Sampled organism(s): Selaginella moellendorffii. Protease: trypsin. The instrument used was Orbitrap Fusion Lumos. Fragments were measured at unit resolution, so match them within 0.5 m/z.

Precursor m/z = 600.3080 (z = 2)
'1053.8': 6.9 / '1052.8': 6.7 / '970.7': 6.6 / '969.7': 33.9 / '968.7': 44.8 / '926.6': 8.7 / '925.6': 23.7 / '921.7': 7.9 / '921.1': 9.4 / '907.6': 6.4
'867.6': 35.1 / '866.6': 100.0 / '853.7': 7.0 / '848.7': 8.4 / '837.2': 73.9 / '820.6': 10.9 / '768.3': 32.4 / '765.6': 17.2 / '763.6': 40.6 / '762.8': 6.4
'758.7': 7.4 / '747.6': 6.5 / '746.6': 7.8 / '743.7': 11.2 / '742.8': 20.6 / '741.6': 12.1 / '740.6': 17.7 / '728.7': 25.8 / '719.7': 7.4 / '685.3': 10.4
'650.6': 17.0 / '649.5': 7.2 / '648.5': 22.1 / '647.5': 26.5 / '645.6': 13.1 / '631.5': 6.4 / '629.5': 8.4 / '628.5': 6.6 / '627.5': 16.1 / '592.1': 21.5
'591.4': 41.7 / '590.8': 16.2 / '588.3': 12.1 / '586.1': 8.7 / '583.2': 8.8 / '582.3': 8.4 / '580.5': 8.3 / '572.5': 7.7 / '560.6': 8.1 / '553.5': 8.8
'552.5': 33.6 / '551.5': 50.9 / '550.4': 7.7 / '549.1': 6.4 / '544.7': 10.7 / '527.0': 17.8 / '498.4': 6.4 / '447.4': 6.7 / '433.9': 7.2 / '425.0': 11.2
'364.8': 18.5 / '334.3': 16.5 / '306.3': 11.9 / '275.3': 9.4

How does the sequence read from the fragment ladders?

Precursor m/z = 600.3080, charge = 2+, neutral mass = 1198.601 Da.

The y series goes from the C-terminus, and its starting value is water plus a proton (19.018):
y2 275.3: +256.3 = a mass that would fit K/Q + K/Q
y 650.6: +375.3 = an unread stretch
y 765.6: +115.0 = D
y 866.6: +101.0 = T
y 1052.8: +186.2 = W
The last y ion falls 146.8 short of MH+, which corresponds to F

The b series goes from the N-terminus, and its starting value is a proton (1.007):
b2 334.3: +333.3 = a gap that may be F + W, or M(+15.99) + W (this step gives no order)
b4 550.4: +216.1 = a gap that may be C + L/I, or D + T, or E + S (this step gives no order)
b 925.6: +375.2 = an unread stretch
b 1053.8: +128.2 = K/Q
(MH+ - H2O) less the final b ion: 127.8 = K/Q

Combined: FWTD[375.2 Da](K/Q)(K/Q). These steps give only the mass of each gap.

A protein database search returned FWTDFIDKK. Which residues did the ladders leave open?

FID accounts for the 375.2 gap (calc. 375.179).
The peptide's calculated mass is 1198.602 Da.

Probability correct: 0.98
Fragment annotation:
275.3	y2
306.3	a2
334.3	b2
433.9	y7²⁺
527.0	y8²⁺
550.4	b4
591.4	precursor-H2O²⁺
650.6	y5
765.6	y6
866.6	y7
867.6	y7+i
907.6	b7-H2O
925.6	b7
926.6	b7+i
1052.8	y8
1053.8	b8